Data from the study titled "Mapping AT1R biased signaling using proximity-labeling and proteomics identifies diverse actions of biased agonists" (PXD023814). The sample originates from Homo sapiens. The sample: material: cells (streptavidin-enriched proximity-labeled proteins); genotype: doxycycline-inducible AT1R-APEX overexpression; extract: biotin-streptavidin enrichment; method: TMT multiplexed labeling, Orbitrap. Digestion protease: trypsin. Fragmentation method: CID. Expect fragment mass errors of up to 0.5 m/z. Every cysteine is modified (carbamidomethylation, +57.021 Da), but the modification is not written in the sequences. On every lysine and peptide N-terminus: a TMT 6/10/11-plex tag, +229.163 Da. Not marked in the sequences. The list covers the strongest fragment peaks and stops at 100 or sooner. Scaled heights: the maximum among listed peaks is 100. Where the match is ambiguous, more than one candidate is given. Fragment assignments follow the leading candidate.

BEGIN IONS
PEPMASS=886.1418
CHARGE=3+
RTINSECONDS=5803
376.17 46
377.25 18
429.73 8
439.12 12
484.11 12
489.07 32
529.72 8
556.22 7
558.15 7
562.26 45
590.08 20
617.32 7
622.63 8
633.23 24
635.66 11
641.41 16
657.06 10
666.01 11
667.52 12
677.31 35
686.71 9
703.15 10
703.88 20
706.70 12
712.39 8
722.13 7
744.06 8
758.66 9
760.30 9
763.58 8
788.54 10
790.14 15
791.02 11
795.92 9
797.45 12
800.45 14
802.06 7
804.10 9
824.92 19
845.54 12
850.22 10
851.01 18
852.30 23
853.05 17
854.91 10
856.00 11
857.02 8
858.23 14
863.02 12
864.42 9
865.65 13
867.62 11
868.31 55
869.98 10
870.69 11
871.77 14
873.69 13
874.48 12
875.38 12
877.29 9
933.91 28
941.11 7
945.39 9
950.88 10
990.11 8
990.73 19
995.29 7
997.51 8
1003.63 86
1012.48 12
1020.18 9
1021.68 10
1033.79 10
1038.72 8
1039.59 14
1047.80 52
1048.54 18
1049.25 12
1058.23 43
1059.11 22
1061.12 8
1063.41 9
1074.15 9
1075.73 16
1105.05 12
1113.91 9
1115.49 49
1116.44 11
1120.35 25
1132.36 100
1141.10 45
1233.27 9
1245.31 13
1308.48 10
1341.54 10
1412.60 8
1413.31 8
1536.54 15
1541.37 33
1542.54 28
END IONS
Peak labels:
* 376.17 = y1 +K
* 489.07 = y2 +I
* 590.08 = y3 +T
* 677.31 = y4 +S
* 790.14 = y5 +I
* 1115.49 = y8 +PDI
* 558.15 = y8++
* 945.39 = b7
* 1058.23 = b8 +L
* 529.72 = b8++
* 635.66 = b10++ +PD
* 1341.54 = b11 +A
* 1412.60 = b12 +A
* 706.70 = b12++
* 1541.37 = b13 +E
* 877.29 = b15++ +PD
* 933.91 = b16++ +I
* 990.11 = b17++ +I
* 1033.79 = b18++ +S
* 1141.10 = b20++ +TI
* 868.31 = b15-H2O++
* 1059.11 = b8 isotope
* 1116.44 = y8 isotope
* 1542.54 = b13 isotope
Call: QTEEGGNLPDAAEPDIISTIK (almost certain)
Mods: only the fixed ones
Chemical formula: C109[13C]8H192N26[15N]2O41
Calculated mass: 2655.4009 Da
Share of listed intensity explained: 33%
Bond coverage: 12 of 20
Taxon: Homo sapiens